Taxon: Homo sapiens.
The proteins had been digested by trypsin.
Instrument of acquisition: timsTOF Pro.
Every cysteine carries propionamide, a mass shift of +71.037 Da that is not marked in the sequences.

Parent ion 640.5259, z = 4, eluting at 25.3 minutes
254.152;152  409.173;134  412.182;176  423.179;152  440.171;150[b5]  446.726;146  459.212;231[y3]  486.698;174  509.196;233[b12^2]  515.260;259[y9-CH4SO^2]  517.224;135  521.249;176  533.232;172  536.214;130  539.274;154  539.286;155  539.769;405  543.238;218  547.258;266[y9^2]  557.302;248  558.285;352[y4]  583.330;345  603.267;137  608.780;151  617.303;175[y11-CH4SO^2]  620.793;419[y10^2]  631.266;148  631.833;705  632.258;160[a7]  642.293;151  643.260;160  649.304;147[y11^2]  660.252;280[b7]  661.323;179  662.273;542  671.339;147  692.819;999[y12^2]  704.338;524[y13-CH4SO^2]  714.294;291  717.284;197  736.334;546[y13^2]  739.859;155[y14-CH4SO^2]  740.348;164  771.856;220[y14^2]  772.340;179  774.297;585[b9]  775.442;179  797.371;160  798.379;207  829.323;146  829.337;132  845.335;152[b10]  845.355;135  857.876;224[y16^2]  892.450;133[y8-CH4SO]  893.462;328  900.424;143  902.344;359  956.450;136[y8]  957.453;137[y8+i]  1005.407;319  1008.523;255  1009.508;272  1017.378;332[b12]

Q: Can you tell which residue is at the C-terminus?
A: R = arginine.

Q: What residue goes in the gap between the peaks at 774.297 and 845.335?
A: That is a gap of 71.038, so it matches alanine (A) (residue mass 71.037).

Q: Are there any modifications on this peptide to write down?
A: Yes. Modification list: oxidation on M25.

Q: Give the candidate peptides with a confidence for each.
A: GMGGHGYGGAGDASSGFHGGHFVHM[Oxidation]R
Confidence: confident, 99%
Close rivals: none

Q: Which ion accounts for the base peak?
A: Ion y12^2 is the peak at m/z 692.819: the last 12 residues (SGFHGGHFVHMR), charge 2+.